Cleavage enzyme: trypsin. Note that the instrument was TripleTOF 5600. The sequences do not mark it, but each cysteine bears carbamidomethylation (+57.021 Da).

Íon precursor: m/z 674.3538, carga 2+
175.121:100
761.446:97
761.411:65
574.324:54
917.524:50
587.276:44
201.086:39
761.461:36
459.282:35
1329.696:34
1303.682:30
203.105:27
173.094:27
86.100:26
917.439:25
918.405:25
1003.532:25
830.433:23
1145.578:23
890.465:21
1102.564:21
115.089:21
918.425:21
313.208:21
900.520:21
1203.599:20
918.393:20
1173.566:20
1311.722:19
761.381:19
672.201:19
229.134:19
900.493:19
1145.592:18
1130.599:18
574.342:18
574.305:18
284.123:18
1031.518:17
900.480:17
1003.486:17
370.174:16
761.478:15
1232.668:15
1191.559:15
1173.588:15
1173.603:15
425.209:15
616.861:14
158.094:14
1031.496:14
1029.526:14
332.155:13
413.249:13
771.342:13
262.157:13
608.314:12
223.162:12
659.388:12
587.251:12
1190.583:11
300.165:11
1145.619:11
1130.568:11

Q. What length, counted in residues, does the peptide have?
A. It has 12 residues.

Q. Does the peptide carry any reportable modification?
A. No, none.

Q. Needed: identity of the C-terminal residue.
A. Arginine (R).

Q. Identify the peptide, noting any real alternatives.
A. AETERPSFIAAR (0.99)

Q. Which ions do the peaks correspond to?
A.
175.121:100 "y1"
761.446:97 "?"
761.411:65 "?"
574.324:54 "y10++"
917.524:50 "y8"
587.276:44 "b5"
201.086:39 "b2"
761.461:36 "?"
459.282:35 "?"
1329.696:34 "?"
1303.682:30 "?"
203.105:27 "?"
173.094:27 "a2"
86.100:26 "?"
917.439:25 "?"
918.405:25 "?"
1003.532:25 "?"
830.433:23 "?"
1145.578:23 "?"
890.465:21 "?"
1102.564:21 "b10"
115.089:21 "?"
918.425:21 "b8"
313.208:21 "?"
900.520:21 "?"
1203.599:20 "?"
918.393:20 "?"
1173.566:20 "?"
1311.722:19 "?"
761.381:19 "?"
672.201:19 "?"
229.134:19 "y2-NH3"
900.493:19 "y8-NH3"
1145.592:18 "a11"
1130.599:18 "y10-NH3"
574.342:18 "?"
574.305:18 "?"
284.123:18 "b3-H2O"
1031.518:17 "b9"
900.480:17 "?"
1003.486:17 "?"
370.174:16 "?"
761.478:15 "?"
1232.668:15 "?"
1191.559:15 "?"
1173.588:15 "b11"
1173.603:15 "?"
425.209:15 "?"
616.861:14 "?"
158.094:14 "y1-NH3"
1031.496:14 "?"
1029.526:14 "?"
332.155:13 "?"
413.249:13 "y4-NH3"
771.342:13 "?"
262.157:13 "?"
608.314:12 "?"
223.162:12 "?"
659.388:12 "?"
587.251:12 "?"
1190.583:11 "?"
300.165:11 "y3-NH3"
1145.619:11 "?"
1130.568:11 "?"

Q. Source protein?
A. Transketolase (SGL43_04824, A0ABM9H2G1), residues 252 to 263 (not unique: other genes encoding it, 1).

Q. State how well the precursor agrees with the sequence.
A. The theoretical value, m/z 674.3544, yields a relative error of -0.9 ppm.

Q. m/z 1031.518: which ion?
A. For m/z 1031.518, the assignment is b9: the first 9 residues (AETERPSFI), charge 1+.

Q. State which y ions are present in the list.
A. y1, y8 and y10.